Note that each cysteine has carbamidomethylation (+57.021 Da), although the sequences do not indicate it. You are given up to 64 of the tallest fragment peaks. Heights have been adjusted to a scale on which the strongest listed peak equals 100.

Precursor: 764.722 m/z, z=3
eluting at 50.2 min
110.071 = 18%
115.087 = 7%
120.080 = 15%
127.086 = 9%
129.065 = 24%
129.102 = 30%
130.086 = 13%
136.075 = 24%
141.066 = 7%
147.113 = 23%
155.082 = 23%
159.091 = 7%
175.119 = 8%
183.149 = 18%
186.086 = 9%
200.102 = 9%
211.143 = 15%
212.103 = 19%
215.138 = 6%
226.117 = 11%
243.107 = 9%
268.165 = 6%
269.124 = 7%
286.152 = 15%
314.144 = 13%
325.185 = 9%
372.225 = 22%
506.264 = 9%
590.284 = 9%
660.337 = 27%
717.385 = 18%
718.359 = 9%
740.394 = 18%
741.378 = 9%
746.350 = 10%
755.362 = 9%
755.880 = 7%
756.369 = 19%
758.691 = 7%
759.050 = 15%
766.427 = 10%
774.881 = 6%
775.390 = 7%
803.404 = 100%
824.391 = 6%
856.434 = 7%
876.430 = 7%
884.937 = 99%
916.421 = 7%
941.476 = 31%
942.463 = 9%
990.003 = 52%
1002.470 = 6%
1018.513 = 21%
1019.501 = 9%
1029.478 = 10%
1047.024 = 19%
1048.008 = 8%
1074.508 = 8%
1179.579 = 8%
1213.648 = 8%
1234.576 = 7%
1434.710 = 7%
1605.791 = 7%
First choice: AGAGGPLYGDGYGFRLPPSSPQK
Reliability: 90%
Lower-ranked matches: nothing close
Modifications: none
Calculated monoisotopic mass: 2291.1335 Da
Explained intensity: 73%
Bond coverage: 14 of 22
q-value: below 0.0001
From protein: SRC kinase signaling inhibitor 1 (Srcin1, A0A571BG39)
Neutral mass: 2291.144 Da
Residues the ladder does not order: A1-G2, G13-L16, P17-S20, P21-Q22
Peak labels:
- y15(2+), 803.404
- y16(2+), 884.937
- y18(2+), 990.003
- y17(2+), 941.476
- y1-H2O, 129.102
- immonium Y, 136.075
- b2, 129.065
- internal-GP, 155.082
- y1, 147.113
- y3, 372.225
- y19(2+), 1018.513
- internal-GGP, 212.103
- y20(2+), 1047.024
- internal-PL-CO, 183.149
- y13(2+), 717.385
- y7, 740.394
- immonium F, 120.080
- a5, 286.152
- parent-NH3(3+), 759.050
- internal-PL, 211.143
- y1-NH3, 130.086
- b5, 314.144
- internal-PQ, 226.117
- internal-GAGG, 243.107
- b3, 200.102
- internal-GGPL, 325.185
- internal-GP-CO, 127.086
- internal-GAG, 186.086
- b7-H2O, 506.264
- y11, 1213.648
- y16-NH3(2+), 876.430
- y15, 1605.791
- b11, 916.421
- internal-GPL, 268.165
- y14(2+), 774.881

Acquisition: The study covers Homo sapiens and Mus musculus. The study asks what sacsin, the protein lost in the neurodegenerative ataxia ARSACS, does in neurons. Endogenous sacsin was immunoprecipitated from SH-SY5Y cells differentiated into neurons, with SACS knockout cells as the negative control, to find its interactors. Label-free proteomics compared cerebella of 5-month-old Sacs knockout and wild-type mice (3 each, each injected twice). The sample: strain: C57BL/6; material: cerebellum; genotype: Sacs knockout; extract: whole tissue lysate (8 M urea); method: Orbitrap Exploris 480. Cleavage enzyme: trypsin. Dissociation method: HCD.